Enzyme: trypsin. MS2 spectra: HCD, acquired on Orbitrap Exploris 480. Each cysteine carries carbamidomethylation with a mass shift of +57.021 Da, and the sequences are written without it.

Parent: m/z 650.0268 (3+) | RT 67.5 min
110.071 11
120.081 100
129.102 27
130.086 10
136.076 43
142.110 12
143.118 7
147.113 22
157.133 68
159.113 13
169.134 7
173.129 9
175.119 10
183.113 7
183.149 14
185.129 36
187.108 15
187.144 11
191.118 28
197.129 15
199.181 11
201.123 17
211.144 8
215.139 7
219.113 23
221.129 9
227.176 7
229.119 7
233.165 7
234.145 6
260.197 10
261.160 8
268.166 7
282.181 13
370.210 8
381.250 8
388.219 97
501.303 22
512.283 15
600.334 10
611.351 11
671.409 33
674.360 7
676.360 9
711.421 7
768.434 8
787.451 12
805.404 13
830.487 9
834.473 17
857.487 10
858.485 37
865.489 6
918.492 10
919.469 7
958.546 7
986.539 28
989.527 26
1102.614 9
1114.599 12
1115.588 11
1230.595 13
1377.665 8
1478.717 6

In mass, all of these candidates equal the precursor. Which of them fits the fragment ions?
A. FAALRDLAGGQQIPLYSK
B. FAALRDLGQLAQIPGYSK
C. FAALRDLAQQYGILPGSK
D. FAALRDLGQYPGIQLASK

Final answer: C, FAALRDLAQQYGILPGSK. The b and y ion matches total 7 for A, 6 for B, 13 for C and 6 for D.

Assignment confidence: 99%
Ions assigned: [(120.081, "Imm-F"), (129.102, "y1-18"), (130.086, "y1-17"), (136.076, "Imm-Y"), (147.113, "y1"), (157.133, "int(AL-28)"), (183.149, "int(LP-28)"), (185.129, "int(AL)"), (191.118, "a2"), (199.181, "int(IL-28)"), (201.123, "int(DL-28)"), (211.144, "int(LP)"), (219.113, "b2"), (227.176, "int(IL)"), (229.119, "int(DL)"), (234.145, "y2"), (268.166, "int(LPG)"), (370.210, "y4-18"), (381.250, "int(GILP)"), (388.219, "y4"), (501.303, "y5"), (671.409, "y7"), (674.360, "b6"), (787.451, "b7"), (830.487, "a8"), (834.473, "y8"), (858.485, "b8"), (865.489, "y16^2"), (958.546, "a9"), (986.539, "b9"), (1114.599, "b10")]